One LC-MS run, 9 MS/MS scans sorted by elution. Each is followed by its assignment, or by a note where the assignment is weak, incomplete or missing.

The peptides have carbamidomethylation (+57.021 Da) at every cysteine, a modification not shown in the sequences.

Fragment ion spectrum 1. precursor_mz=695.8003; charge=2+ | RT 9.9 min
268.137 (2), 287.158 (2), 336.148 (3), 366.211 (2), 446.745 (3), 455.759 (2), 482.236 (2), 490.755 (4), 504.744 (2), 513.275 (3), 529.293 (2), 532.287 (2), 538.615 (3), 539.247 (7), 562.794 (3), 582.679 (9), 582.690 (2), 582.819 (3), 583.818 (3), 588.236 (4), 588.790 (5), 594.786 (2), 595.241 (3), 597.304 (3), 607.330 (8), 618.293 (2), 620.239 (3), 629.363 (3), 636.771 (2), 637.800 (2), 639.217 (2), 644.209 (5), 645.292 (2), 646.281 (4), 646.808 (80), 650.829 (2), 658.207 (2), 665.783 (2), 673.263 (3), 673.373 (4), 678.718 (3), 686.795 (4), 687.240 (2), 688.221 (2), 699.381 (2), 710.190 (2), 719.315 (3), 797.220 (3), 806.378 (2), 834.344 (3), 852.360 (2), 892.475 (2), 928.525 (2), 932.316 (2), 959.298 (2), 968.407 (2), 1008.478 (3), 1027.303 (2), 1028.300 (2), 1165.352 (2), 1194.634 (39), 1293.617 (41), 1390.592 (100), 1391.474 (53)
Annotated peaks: 673.373 -> y5, 1008.478 -> y8, 504.744 -> y8^2, 588.236 -> y9^2, 932.316 -> b8, 539.247 -> y9-H3PO4^2, 620.239 -> b6-H3PO4, 719.315 -> b7-H3PO4, 834.344 -> b8-H3PO4, 646.808 -> precursor-H3PO4^2, 686.795 -> precursor-H2O^2, 1390.592 -> precursor
Peptide matches: {"SKS[Phospho]PAS[Phospho]VDRQR": "strong, 95%"}
Formula: C49H89N19O24P2; Monoisotopic mass: 1389.5803 Da; Mass error: +4.1 ppm; Explained intensity: 45%; Backbone bonds with an ion: 4 of 10; Organism: Homo sapiens; Residues the ladder does not order: S1-K2, P4-S6, V7-D8, R9-R11

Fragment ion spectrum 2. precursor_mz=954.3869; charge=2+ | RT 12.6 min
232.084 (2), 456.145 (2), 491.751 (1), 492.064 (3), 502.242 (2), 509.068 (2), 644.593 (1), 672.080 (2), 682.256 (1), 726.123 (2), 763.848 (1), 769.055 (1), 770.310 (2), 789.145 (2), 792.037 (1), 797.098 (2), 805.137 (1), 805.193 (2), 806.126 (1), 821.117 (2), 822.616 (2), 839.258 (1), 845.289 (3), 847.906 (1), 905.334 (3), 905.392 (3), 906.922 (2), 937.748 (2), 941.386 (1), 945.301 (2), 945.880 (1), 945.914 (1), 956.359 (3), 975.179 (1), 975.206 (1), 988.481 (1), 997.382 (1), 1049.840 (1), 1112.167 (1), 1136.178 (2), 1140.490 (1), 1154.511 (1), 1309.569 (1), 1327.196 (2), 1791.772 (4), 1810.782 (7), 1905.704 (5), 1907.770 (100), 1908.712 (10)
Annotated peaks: 682.256 -> y5, 988.481 -> b10, 1309.569 -> b13-H3PO4, 905.392 -> precursor-H3PO4^2, 945.880 -> precursor-NH3^2, 1907.770 -> precursor
Peptide matches: {"RQSSGSATNVAS[Phospho]T[Phospho]PDNR": "weak, 45%"}

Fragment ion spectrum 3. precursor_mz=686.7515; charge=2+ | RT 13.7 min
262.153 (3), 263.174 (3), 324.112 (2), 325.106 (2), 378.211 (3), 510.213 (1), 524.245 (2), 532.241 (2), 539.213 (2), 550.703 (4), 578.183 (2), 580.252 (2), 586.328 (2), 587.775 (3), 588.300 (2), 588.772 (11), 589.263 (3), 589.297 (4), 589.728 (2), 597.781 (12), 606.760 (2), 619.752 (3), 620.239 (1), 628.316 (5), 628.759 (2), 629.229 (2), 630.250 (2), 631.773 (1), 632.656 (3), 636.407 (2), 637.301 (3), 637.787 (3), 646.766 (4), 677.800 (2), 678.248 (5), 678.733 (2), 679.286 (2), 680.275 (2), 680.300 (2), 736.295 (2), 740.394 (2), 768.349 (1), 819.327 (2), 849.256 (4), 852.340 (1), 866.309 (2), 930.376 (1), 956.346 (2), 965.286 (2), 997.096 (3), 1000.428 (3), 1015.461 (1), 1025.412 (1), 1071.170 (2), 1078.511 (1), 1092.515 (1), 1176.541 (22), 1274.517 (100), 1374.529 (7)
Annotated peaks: 262.153 -> y2, 524.245 -> y4, 324.112 -> b2, 849.256 -> b6, 866.309 -> b7-H3PO4, 550.703 -> b9-H3PO4^2, 678.248 -> precursor-NH3^2
Peptide matches: {"RS[Phospho]TQS[Phospho]EDFSR": "weak, 55%", "RS[Phospho]T[Phospho]QSEDFSR": "very weak, 25%", "RST[Phospho]QS[Phospho]EDFSR": "very weak, 10%"}
Organism: Homo sapiens

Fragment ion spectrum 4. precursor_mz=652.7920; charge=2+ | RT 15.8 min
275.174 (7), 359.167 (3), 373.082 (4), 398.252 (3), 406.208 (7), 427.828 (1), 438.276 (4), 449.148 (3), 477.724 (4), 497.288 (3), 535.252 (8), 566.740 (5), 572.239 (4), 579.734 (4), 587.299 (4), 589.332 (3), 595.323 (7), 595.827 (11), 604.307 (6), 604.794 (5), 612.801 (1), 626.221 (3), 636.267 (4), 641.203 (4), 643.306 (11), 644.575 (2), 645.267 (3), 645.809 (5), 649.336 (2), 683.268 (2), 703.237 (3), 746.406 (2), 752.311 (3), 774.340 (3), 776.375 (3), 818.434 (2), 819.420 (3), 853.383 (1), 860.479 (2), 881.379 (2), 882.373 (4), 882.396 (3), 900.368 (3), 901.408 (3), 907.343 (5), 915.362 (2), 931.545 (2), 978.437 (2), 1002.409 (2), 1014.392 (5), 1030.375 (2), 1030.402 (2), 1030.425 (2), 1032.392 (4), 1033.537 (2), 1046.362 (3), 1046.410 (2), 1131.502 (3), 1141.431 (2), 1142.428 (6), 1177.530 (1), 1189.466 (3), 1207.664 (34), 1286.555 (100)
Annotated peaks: 275.174 -> y2, 406.208 -> y3, 535.252 -> y4, 907.343 -> y6, 398.252 -> b3, 1030.402 -> b7, 579.734 -> b8^2, 1046.410 -> y7-NH3, 752.311 -> b5-H2O, 1141.431 -> b8-NH3, 1002.409 -> a7
Peptide matches: {"QLRY[Phospho]EEMQK": "strong, 90%"}
Formula: C52H86N15O20PS; Monoisotopic mass: 1303.5632 Da; Mass error: +4.8 ppm; Explained intensity: 13%; Backbone bonds with an ion: 5 of 8; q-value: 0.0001; Organism: Homo sapiens; Residues the ladder does not order: Q1-R3, Y4-E5

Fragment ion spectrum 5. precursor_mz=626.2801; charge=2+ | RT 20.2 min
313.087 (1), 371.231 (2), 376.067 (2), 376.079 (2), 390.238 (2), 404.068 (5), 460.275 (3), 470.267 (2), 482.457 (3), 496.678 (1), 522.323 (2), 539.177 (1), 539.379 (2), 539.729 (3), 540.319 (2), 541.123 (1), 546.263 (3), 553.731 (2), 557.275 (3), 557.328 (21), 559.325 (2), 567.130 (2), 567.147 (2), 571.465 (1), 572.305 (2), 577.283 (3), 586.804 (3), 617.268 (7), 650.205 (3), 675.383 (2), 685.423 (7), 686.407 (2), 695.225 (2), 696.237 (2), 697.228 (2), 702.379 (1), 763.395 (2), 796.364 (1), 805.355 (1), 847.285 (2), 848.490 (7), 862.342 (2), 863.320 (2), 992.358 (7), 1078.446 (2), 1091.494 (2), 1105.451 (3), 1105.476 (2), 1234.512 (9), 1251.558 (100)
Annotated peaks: 460.275 -> y4, 557.328 -> y5, 685.423 -> y6, 848.490 -> y7, 546.263 -> y8^2, 404.068 -> b2, 567.130 -> b3, 695.225 -> b4, 863.320 -> b6, 992.358 -> b7, 496.678 -> b7^2, 1105.451 -> b8, 371.231 -> y3-H2O, 376.067 -> a2, 577.283 -> precursor-H3PO4^2, 617.268 -> precursor-H2O^2
Peptide matches: {"CY[Phospho]YKPAEIK": "very strong, 99%"}
Formula: C54H83N12O18PS; Monoisotopic mass: 1250.5407 Da; Mass error: +4.0 ppm; Explained intensity: 31%; Backbone bonds with an ion: 8 of 8; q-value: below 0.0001; Organism: Homo sapiens; Residues the ladder does not order: none

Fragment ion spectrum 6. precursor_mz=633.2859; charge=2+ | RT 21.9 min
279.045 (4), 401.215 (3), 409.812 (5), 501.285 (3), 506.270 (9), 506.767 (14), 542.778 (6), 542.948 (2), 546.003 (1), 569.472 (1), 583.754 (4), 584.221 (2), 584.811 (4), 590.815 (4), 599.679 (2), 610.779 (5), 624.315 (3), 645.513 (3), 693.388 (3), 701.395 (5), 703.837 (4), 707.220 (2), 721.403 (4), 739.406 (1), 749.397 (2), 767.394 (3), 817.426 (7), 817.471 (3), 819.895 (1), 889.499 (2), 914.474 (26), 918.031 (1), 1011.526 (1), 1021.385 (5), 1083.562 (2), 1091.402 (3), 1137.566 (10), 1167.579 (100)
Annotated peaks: 401.215 -> y3, 817.426 -> y7, 914.474 -> y8, 1011.526 -> y9, 506.270 -> y9^2
Peptide matches: {"SS[Phospho]PPPGYVPER": "weak, 60%", "S[Phospho]SPPPGYVPER": "very weak, 30%"}
Organism: Homo sapiens

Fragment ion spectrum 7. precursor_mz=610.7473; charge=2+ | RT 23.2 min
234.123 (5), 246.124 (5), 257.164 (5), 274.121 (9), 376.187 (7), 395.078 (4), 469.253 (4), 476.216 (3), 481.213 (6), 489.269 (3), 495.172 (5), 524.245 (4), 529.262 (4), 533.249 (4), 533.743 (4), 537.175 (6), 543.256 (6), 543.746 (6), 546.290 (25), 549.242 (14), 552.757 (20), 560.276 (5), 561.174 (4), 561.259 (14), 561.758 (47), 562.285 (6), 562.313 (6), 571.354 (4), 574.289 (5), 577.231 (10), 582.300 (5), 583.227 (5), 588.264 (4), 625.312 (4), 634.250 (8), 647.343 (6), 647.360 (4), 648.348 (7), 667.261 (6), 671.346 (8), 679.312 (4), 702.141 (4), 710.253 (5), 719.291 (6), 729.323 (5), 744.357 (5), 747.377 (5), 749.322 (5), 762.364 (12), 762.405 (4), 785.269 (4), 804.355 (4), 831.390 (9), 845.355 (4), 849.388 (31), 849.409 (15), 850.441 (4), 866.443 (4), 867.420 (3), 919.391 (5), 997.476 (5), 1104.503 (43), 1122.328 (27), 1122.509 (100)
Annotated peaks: 376.187 -> y4, 489.269 -> y5, 546.290 -> y6, 647.343 -> y7, 762.364 -> y8, 849.388 -> y9, 529.262 -> y6-NH3, 744.357 -> y8-H2O, 831.390 -> y9-H2O, 533.249 -> y11-H3PO4^2, 274.121 -> b3-H3PO4, 577.231 -> b6-H3PO4, 634.250 -> b7-H3PO4, 804.355 -> b9-H3PO4, 919.391 -> b10-H3PO4, 561.758 -> precursor-H3PO4^2
Peptide matches: {"GS[Phospho]FSDTGLGDGK": "strong, 95%", "GSFS[Phospho]DTGLGDGK": "very weak, 5%"}
Formula: C47H74N13O23P; Monoisotopic mass: 1219.4758 Da; Mass error: +3.5 ppm; Explained intensity: 31%; Backbone bonds with an ion: 6 of 11; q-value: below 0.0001; Organism: Homo sapiens; Residues the ladder does not order: G1-F3, G9-K12

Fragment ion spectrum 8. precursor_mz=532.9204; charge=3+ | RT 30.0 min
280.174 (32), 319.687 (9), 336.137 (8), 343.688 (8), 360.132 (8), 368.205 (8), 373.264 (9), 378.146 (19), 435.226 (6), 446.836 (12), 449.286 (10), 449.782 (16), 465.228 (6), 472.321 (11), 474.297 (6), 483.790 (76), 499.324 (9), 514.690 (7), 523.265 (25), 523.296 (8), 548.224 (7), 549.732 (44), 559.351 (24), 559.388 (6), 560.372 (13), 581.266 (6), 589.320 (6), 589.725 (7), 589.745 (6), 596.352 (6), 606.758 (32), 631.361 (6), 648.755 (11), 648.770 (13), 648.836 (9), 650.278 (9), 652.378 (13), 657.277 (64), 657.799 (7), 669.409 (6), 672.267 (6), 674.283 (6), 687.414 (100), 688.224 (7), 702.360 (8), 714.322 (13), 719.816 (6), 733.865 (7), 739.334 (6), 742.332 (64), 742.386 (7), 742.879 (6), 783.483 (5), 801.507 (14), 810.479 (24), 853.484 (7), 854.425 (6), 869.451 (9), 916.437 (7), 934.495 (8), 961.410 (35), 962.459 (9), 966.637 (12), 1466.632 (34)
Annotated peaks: 474.297 -> y4, 961.410 -> y7, 549.732 -> y8^2, 606.758 -> y9^2, 657.277 -> y10^2, 742.332 -> y12^2, 648.770 -> y10-NH3^2, 1466.632 -> y12-NH3
Peptide matches: {"IGITNHDEY[Phospho]SLVR": "very strong, 99%"}
Formula: C66H106N19O25P; Monoisotopic mass: 1595.7345 Da; Mass error: +3.1 ppm; Explained intensity: 29%; Backbone bonds with an ion: 6 of 12; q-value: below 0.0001; Organism: Homo sapiens; Residues the ladder does not order: G2-I3, D7-Y9, S10-R13

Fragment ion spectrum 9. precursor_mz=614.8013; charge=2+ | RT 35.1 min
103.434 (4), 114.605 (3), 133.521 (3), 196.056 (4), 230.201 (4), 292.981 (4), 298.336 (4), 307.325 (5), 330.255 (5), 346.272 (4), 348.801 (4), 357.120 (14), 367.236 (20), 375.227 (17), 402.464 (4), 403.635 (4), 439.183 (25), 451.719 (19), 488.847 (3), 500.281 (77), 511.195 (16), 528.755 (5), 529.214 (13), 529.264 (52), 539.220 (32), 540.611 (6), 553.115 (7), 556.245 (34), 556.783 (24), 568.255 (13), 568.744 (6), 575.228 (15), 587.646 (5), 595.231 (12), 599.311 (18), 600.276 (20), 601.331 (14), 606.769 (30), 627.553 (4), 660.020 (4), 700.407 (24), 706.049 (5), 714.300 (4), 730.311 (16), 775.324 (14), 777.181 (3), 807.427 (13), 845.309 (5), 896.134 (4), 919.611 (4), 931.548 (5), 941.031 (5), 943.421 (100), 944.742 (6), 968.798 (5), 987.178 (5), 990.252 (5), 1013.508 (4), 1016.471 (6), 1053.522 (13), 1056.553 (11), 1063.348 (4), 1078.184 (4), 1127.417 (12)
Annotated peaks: 500.281 -> y4, 601.331 -> y5, 700.407 -> y6, 943.421 -> y7, 528.755 -> y8^2, 529.214 -> b4, 511.195 -> b4-H2O
Peptide matches: {"TALY[Phospho]VTPLDR": "very strong, 99%"}
Formula: C52H86N13O19P; Monoisotopic mass: 1227.5901 Da; Mass error: -1.6 ppm; Explained intensity: 30%; Backbone bonds with an ion: 5 of 9; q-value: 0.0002; Organism: Homo sapiens; Residues the ladder does not order: T1-A2, P7-R10

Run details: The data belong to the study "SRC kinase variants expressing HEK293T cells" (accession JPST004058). Organism(s): Homo sapiens. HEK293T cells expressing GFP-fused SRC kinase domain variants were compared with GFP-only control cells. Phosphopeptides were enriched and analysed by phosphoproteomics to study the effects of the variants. Recorded for this sample: strain: HEK293T; material: cell lysate; extract: TiO2 phosphopeptide enrichment. Peptides were produced with trypsin as the protease.